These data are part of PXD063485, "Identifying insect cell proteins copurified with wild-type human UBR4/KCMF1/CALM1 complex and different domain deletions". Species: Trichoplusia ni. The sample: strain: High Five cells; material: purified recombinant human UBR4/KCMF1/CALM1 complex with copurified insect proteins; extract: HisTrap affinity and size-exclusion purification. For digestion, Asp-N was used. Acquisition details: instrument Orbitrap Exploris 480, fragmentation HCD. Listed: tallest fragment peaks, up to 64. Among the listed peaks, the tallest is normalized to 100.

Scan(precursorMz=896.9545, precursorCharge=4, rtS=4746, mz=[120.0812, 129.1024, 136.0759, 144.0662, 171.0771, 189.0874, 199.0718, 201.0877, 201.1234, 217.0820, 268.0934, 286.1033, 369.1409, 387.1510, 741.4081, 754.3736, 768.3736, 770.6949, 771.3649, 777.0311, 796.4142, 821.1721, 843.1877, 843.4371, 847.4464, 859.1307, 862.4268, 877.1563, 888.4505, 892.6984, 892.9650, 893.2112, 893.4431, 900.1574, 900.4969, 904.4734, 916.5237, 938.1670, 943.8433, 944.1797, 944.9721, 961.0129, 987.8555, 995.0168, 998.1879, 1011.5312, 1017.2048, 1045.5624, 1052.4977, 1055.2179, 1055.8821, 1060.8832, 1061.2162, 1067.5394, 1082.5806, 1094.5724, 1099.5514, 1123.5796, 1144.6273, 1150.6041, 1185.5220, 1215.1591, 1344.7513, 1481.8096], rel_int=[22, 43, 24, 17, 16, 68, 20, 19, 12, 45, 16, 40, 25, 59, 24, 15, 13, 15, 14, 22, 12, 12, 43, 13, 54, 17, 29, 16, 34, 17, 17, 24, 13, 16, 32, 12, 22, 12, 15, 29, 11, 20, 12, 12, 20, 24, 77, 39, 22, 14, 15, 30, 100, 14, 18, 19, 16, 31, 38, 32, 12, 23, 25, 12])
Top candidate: DTSTMGYMAAKKHLEINPDHSIVETLRQKAEA [99%]
Precursor mass error: +3.5 ppm | Bond coverage: 17 of 31 | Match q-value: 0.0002 | Taxon: Trichoplusia ni | Neutral mass: 3583.789 Da | Residues the ladder does not order: D1-T2, A9-K12, H13-L14, P18-D19, S21-I22, T25-A32
Interpreted peaks:
m/z 136.0759: Imm-Y
m/z 189.0874: a2
m/z 199.0718: b2-H2O
m/z 201.0877: y2-H2O
m/z 201.1234: SI internal
m/z 217.0820: b2
m/z 286.1033: b3-H2O
m/z 387.1510: b4-H2O
m/z 741.4081: y13²⁺
m/z 768.3736: b14²⁺
m/z 821.1721: y29⁴⁺
m/z 847.4464: y15²⁺
m/z 892.6984: p-NH3⁴⁺
m/z 900.1574: y24³⁺
m/z 900.4969: y24³⁺ M+1
m/z 904.4734: y16²⁺
m/z 916.5237: y8
m/z 943.8433: y25³⁺
m/z 944.1797: y25³⁺ M+1
m/z 961.0129: y17²⁺
m/z 998.1879: y26³⁺
m/z 1017.2048: y27³⁺
m/z 1045.5624: y9
m/z 1052.4977: b19²⁺
m/z 1060.8832: y28³⁺
m/z 1061.2162: y28³⁺ M+1
m/z 1094.5724: y29³⁺
m/z 1123.5796: y30³⁺
m/z 1144.6273: y10
m/z 1150.6041: y20²⁺
m/z 1344.7513: y12
m/z 1481.8096: y13